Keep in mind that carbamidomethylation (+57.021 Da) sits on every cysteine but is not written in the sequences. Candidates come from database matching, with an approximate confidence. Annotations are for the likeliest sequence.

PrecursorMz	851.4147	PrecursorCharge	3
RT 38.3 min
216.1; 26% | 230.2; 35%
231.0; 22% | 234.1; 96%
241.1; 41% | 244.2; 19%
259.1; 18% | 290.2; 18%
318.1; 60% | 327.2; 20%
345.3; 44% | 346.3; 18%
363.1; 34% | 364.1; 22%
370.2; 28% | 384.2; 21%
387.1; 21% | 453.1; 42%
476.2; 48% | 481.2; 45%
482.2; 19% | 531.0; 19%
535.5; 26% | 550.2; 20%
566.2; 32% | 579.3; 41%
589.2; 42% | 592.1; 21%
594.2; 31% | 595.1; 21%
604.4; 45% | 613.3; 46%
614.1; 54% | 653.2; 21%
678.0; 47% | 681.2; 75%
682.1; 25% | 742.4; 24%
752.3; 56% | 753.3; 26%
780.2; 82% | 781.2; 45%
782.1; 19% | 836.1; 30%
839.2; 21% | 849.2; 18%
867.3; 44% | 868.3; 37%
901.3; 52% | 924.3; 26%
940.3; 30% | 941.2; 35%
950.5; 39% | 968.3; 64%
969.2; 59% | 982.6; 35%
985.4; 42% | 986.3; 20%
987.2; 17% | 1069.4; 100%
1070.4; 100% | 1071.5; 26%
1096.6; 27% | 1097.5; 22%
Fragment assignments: {"234.1": "y2", "363.1": "y3", "476.2": "y4", "589.2": "y5", "752.3": "y6", "1069.4": "y9", "387.1": "b3", "550.2": "b4", "681.2": "b5", "780.2": "b6", "867.3": "b7", "968.3": "b8", "1096.6": "b9", "613.3": "b10(2+)", "678.0": "b11(2+)", "742.4": "b12(2+)", "901.3": "b15(2+)", "982.6": "b16(2+)", "216.1": "y2-18", "849.2": "b7-18", "653.2": "a5", "682.1": "b5 iso1", "753.3": "y6 iso1", "781.2": "b6 iso1", "1097.5": "b9 iso1"}
Sequence: TREYMVSTKEEEPGYYLLESK, 99%
Mods: none
Error: +2.8 ppm
Share of listed intensity explained: 46%
Bonds covered: 15 of 20
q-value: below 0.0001
Protein: Putative lipoprotein YvcA (yvcA, O06965)
Protein positions: 58-78
Organism: Bacillus subtilis

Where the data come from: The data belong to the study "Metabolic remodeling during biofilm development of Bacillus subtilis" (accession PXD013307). The sample was sourced from Bacillus subtilis subsp. subtilis NCIB 3610 = ATCC 6051 = DSM 10. Sample details: strain: NCIB 3610; material: pellicle biofilm cells; time: 32 h. Protein cleavage by trypsin. The spectra were recorded with HCD fragmentation. Fragments were measured at unit resolution, so match them within 0.5 m/z.